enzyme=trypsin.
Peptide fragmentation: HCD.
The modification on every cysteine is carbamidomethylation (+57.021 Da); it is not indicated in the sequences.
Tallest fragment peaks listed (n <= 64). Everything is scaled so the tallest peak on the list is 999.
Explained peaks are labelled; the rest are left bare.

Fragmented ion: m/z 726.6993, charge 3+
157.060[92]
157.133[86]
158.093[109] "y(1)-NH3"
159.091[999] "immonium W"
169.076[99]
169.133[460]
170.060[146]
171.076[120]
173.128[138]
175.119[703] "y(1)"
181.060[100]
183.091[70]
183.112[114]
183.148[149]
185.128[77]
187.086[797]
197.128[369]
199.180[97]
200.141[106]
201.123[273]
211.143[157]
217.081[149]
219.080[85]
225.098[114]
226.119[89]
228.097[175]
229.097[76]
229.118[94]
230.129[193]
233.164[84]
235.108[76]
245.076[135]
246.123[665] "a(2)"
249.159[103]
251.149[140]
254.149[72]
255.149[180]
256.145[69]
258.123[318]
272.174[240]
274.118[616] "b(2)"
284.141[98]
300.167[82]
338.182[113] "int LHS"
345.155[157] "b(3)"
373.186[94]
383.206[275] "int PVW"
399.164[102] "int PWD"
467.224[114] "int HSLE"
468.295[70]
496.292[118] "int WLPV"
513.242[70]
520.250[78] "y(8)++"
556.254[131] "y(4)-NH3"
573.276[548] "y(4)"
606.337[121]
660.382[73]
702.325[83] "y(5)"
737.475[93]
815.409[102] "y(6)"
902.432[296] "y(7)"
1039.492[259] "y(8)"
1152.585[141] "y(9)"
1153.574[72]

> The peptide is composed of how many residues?
It has 17 residues.

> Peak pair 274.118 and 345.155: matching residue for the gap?
The distance between the peaks is 71.037, which fits the residue mass of alanine (A), 71.037.

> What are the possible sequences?
SWAWLPVWLHSLEPWDR (99%)

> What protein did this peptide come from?
Sodium-dependent phosphate transport protein 2C (SLC34A3, Q8N130), residues 548 to 564.

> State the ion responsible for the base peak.
The peak at m/z 159.091 is the ion immonium W, which here means the immonium ion of tryptophan.